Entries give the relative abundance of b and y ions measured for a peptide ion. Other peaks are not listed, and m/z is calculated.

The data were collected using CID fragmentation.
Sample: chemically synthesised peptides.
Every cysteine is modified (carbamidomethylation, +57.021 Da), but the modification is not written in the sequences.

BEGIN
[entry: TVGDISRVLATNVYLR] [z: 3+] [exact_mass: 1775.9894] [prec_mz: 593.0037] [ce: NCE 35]
No.	mass	Int.	assignment
1	201.123	5	b(2)
2	288.203	2	y(2)
3	365.198	1	b(7)++
4	373.172	2	b(4)
5	383.216	2	y(6)++
6	414.732	6	b(8)++
7	418.735	2	y(7)++
8	451.266	9	y(3)
9	471.274	8	b(9)++
10	475.277	2	y(8)++
11	486.256	3	b(5)
12	506.793	6	b(10)++
13	524.811	2	y(9)++
14	550.335	8	y(4)
15	557.317	6	b(11)++
16	573.288	5	b(6)
17	614.338	4	b(12)++
18	646.378	7	y(11)++
19	663.872	14	b(13)++
20	702.920	6	y(12)++
21	729.389	1	b(7)
22	745.404	4	b(14)++
23	760.433	4	y(13)++
24	765.425	10	y(6)
25	788.944	100	y(14)++
26	801.946	4	b(15)++
27	828.457	3	b(8)
28	836.462	9	y(7)
29	838.478	2	y(15)++
30	941.541	1	b(9)
31	949.547	2	y(8)
32	1012.579	1	b(10)
END

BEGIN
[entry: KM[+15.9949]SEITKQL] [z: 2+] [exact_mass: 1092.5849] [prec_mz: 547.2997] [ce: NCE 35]
No.	mass	Int.	assignment
1	260.160	7	y(2)
2	276.138	4	b(2)
3	363.170	2	b(3)
4	388.255	4	y(3)
5	417.723	16	b(7)++
6	481.752	100	b(8)++
7	483.252	51	y(8)++
8	489.303	11	y(4)
9	492.212	13	b(4)
10	605.296	9	b(5)
11	706.344	9	b(6)
12	731.430	2	y(6)
13	818.462	9	y(7)
14	834.439	47	b(7)
15	962.498	2	b(8)
16	965.497	16	y(8)
END

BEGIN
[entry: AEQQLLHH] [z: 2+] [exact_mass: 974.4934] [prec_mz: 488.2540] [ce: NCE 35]
No.	mass	Int.	assignment
1	156.077	27	y(1)
2	201.087	41	b(2)
3	293.136	33	y(2)
4	329.146	22	b(3)
5	388.214	100	y(6)++
6	406.220	80	y(3)
7	410.719	20	b(7)++
8	452.735	49	y(7)++
9	457.204	31	b(4)
10	519.304	57	y(4)
11	570.288	45	b(5)
12	647.362	45	y(5)
13	683.372	29	b(6)
14	775.421	51	y(6)
15	820.431	43	b(7)
END

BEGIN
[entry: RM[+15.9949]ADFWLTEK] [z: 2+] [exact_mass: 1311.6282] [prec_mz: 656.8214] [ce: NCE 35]
No.	mass	Int.	assignment
1	276.155	16	y(2)
2	375.181	3	b(3)
3	377.203	43	y(3)
4	412.181	6	b(6)++
5	468.723	9	b(7)++
6	469.735	2	y(7)++
7	490.208	66	b(4)
8	519.247	10	b(8)++
9	578.771	2	y(9)++
10	583.769	3	b(9)++
11	637.276	18	b(5)
12	676.366	5	y(5)
13	823.435	100	y(6)
14	936.440	52	b(7)
15	938.462	3	y(7)
16	1009.499	2	y(8)
17	1037.487	27	b(8)
18	1156.534	3	y(9)
19	1166.530	35	b(9)
END